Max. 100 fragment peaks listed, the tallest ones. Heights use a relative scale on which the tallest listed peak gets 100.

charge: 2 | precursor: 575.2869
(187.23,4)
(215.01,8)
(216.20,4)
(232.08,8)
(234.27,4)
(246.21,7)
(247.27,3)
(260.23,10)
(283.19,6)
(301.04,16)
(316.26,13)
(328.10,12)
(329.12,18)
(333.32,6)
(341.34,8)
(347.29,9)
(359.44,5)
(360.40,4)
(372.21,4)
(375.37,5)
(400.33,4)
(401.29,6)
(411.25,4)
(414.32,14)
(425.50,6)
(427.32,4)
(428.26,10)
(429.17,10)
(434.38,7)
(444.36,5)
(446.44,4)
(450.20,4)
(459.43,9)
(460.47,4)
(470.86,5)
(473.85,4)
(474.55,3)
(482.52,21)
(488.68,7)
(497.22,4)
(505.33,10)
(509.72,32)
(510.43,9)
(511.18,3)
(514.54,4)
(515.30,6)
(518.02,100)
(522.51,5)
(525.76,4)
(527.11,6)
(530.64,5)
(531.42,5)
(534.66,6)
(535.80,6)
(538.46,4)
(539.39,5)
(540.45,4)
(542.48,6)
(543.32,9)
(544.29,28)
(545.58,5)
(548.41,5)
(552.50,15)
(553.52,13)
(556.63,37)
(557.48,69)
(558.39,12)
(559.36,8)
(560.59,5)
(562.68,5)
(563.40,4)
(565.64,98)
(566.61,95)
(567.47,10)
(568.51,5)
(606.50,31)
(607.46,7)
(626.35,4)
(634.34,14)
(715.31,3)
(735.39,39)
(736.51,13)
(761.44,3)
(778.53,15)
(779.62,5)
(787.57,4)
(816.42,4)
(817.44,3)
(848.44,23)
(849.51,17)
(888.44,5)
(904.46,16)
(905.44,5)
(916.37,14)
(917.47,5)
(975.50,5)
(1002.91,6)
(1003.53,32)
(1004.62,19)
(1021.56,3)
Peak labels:
246.21	y(2)+
606.50	y(5)+
778.53	y(7)+
849.51	y(8)+
482.52	y(9)++
518.02	y(10)++
187.23	b(2)+
301.04	b(3)+
372.21	b(4)+
544.29	b(6)+
904.46	b(9)+
1003.53	b(10)+
761.44	y(7)-NH3+
283.19	b(3)-H2O+
411.25	b(5)-H2O+
975.50	a(10)+
607.46	y(5)+ isotope
779.62	y(7)+ isotope
905.44	b(9)+ isotope
1004.62	b(10)+ isotope
Plausible peptides:
1. DANAGDRGFVK	near certain
Modifications: none
Elemental formula: C48H76N16O17
Calculated mass: 1148.5574 Da
Precursor error: +1.6 ppm
Bond coverage: 7 of 10
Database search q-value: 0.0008
Order not shown by the fragments: G5-D6, R7-F9

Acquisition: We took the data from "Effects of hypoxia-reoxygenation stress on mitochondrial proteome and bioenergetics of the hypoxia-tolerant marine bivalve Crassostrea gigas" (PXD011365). Sample species: Magallana gigas. Sample conditions: material: gill mitochondria. The peptides come from proteins digested with trypsin. Peptide fragmentation: CID. Fragment masses are of low resolution, good to about 0.5 m/z.